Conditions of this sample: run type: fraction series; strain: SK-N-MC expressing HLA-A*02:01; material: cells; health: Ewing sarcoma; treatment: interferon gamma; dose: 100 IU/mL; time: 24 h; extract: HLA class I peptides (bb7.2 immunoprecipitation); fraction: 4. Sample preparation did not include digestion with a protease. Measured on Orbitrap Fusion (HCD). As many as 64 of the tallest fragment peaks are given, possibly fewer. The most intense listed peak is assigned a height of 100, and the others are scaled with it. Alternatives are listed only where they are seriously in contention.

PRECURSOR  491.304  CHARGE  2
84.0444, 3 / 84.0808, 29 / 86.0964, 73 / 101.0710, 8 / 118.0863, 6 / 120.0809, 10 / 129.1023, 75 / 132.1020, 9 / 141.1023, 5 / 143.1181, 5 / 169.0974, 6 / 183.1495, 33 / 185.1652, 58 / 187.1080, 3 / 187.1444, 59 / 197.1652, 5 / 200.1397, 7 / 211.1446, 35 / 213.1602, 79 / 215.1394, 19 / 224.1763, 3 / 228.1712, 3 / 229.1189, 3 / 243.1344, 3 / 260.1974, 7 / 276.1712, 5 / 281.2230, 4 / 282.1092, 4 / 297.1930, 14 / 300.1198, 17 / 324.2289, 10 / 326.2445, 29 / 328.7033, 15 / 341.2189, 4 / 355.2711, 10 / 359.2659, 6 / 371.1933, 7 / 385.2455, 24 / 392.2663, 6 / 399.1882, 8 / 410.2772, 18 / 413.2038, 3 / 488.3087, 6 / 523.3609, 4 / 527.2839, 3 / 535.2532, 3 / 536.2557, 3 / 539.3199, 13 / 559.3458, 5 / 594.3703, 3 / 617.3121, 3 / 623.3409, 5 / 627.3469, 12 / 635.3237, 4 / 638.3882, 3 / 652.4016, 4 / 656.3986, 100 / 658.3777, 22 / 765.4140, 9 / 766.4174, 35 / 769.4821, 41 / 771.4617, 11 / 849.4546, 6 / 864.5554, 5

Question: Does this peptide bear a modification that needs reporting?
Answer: No, none to report.

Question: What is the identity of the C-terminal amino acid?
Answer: Residue: leucine or isoleucine (L/I).

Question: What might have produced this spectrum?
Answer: PLLPSDVKL (high)

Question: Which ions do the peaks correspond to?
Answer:
* 86.0964 = imm L/I
* 211.1446 = b2
* 183.1495 = a2
* 84.0808 = imm K-NH3
* 658.3777 = y6
* 300.1198 = int(PSD)
* 771.4617 = y7
* 324.2289 = b3
* 132.1020 = y1
* 399.1882 = int(PSDV)
* 260.1974 = y2
* 359.2659 = y3
* 623.3409 = b6
* 282.1092 = int(PSD-H2O)
* 413.2038 = int(LPSD)
* 527.2839 = int(PSDVK)
Probably mixed in: VLLPAKLEV (2+, m/z 491.32): y1 118.0863, b2 213.1602, b3 326.2445, y4 488.3087, y5 559.3458, y6 656.3986, y7 769.4821, b8 864.5554